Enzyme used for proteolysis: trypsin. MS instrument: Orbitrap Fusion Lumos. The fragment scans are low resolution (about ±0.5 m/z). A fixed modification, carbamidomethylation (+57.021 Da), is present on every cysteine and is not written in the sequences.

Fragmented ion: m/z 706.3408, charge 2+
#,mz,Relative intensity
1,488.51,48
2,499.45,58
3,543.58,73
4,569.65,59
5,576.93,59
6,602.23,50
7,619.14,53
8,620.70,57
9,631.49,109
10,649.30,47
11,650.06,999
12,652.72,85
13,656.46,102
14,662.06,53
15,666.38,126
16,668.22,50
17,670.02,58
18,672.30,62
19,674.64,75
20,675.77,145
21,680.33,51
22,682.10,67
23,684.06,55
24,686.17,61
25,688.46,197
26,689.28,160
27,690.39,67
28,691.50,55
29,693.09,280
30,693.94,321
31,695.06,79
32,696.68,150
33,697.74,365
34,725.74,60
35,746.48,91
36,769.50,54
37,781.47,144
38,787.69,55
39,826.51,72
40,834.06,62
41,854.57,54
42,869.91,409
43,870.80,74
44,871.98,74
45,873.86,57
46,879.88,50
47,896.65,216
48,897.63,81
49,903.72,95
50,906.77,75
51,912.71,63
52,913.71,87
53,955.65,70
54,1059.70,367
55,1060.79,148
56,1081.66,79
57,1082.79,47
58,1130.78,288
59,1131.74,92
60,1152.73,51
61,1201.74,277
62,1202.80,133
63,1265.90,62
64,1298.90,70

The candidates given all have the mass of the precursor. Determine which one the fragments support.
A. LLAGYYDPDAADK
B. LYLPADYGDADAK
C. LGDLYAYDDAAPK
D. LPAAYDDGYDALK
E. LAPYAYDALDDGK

Final answer: D, LPAAYDDGYDALK.

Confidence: 0.99
Annotation:
650.06,y(12)^2+
1059.70,y(9)
697.74,parent-18^2+
1130.78,y(10)
1201.74,y(11)
896.65,y(8)
1060.79,y(9) 13C
781.47,y(7)
1202.80,y(11) 13C
666.38,y(6)
631.49,b(6)
1131.74,y(10) 13C
746.48,b(7)
897.63,y(8) 13C
1081.66,b(10)
1298.90,y(12)
1265.90,b(12)
1152.73,b(11)
488.51,a(5)
1082.79,b(10) 13C